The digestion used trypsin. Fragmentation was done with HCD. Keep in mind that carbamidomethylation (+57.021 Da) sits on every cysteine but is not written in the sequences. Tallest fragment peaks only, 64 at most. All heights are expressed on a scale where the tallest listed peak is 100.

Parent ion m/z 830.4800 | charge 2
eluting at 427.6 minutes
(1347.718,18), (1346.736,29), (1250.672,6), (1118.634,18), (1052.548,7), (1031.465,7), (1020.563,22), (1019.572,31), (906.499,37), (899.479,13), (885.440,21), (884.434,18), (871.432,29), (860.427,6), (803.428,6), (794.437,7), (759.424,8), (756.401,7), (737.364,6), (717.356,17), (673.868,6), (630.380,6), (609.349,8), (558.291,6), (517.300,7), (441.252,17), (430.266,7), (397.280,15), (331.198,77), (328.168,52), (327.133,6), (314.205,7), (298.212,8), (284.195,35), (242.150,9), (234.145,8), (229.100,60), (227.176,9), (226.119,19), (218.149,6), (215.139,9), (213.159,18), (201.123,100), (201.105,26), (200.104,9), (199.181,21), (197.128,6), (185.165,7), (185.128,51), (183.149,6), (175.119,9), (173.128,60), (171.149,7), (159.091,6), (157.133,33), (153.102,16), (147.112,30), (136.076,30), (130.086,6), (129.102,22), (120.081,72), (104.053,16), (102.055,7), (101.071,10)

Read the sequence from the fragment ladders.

Precursor at m/z 830.4800 and 2+, hence neutral mass 1658.945 Da.

y ions read from the C-terminal end; the starting point is water plus a proton (19.018):
y1 147.112: +128.094 = K
y2 234.145: +87.033 = S
y3 331.198: +97.053 = P
y4 430.266: +99.068 = V
y5 517.300: +87.034 = S
y6 630.380: +113.080 = L/I
y7 759.424: +129.044 = E
y8 906.499: +147.075 = F
y9 1019.572: +113.073 = L/I
y10 1118.634: +99.062 = V
y12 1346.736: +228.102 = a gap that could be D + L/I, or E + V, or M + P, or N + N
Delta (MH+ - last y): 313.22 = an unread stretch

b series, read from the N-terminus, starting from a proton (1.007):
b2 201.123: +200.116 = a gap that could be L/I + S, or T + V
b3 314.205: +113.082 = L/I

The steps fix (200.116 Da)L(228.102 Da)VLFELSVPSK, where a mass stands for residues that they leave open. Mass does not tell L from I, so L stands for either.

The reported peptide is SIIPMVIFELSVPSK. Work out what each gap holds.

SI accounts for the 200.116 gap (calc. 200.116).
PM accounts for the 228.102 gap (calc. 228.093).
Calculated mass 1658.932 Da; observed 1658.945 Da.

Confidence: very likely, 90%
Matched peaks: 147.112 [y1], 234.145 [y2], 331.198 [y3], 430.266 [y4], 517.300 [y5], 630.380 [y6], 759.424 [y7], 906.499 [y8], 1019.572 [y9], 1118.634 [y10], 1346.736 [y12], 673.868 [y12^2], 201.123 [b2], 314.205 [b3], 129.102 [y1-H2O], 130.086 [y1-NH3], 173.128 [a2], 185.165 [VI-CO internal], 197.128 [VP internal], 199.181 [II-CO internal], 201.105 [PM-CO internal], 213.159 [VI internal], 227.176 [II internal], 229.100 [PM internal], 328.168 [PMV internal], 441.252 [IPMV internal], 102.055 [imm(E)], 104.053 [imm(M)], 120.081 [imm(F)]